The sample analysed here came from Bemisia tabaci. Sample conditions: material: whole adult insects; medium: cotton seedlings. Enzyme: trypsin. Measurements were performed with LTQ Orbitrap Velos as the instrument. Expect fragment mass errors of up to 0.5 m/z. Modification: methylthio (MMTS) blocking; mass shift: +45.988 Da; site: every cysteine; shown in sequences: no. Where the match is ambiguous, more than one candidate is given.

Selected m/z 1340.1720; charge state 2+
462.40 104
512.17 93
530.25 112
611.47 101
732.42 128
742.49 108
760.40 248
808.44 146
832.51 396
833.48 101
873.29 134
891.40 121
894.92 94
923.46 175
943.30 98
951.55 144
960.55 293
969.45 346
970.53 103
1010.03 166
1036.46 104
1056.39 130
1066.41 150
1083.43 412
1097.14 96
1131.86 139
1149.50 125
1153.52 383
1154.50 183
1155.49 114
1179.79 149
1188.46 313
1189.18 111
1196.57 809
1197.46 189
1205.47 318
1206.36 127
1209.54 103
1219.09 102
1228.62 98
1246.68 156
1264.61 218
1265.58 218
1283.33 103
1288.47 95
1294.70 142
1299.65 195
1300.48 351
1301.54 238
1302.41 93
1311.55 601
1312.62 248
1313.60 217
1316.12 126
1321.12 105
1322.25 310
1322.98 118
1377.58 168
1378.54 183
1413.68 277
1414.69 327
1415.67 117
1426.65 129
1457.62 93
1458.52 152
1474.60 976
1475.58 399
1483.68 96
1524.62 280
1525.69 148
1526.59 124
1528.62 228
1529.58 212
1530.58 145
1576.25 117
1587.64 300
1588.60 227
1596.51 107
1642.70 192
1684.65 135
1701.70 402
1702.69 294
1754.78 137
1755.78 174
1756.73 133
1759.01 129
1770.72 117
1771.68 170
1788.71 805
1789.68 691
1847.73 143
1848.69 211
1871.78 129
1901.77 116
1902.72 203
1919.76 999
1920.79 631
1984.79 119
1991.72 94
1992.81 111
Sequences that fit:
#1 TSDLMLVMSNLYDLNHGSLIMSPK (confidence 90%)
Molecular formula: C116H191N29O37S3
Theoretical neutral mass: 2678.3118 Da
Precursor error: +6.6 ppm
Explained intensity: 54%
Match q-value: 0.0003
Order taken from the database: T1-L6, G17-S18, L19-K24
Fragment matches: 1919.76 -> y17, 1474.60 -> y13, 1196.57 -> y11, 1788.71 -> y16, 1789.68 -> y16 M+1, 1920.79 -> y17 M+1, 1311.55 -> y12, 1083.43 -> y10, 1701.70 -> y15, 1475.58 -> y13 M+1, 832.51 -> y8, 969.45 -> y9, 1205.47 -> b11, 1188.46 -> b11-NH3 or y21^2, 1587.64 -> y14, 1702.69 -> y15 M+1, 960.55 -> y17^2, 1312.62 -> y12 M+1, 760.40 -> b7, 1588.60 -> y14 M+1, 1197.46 -> y11 M+1, 1010.03 -> y18^2, 1066.41 -> y10-NH3 or y19^2, 1847.73 -> b16, 873.29 -> b8-H2O, 1206.36 -> b11 M+1, 891.40 -> b8, 1770.72 -> y16-H2O, 1901.77 -> y17-H2O, 1992.81 -> b18 M+1, 1596.51 -> b14, 970.53 -> y9 M+1, 833.48 -> y8 M+1, 1483.68 -> b13, 894.92 -> y16^2, 1991.72 -> b18, 1457.62 -> y13-NH3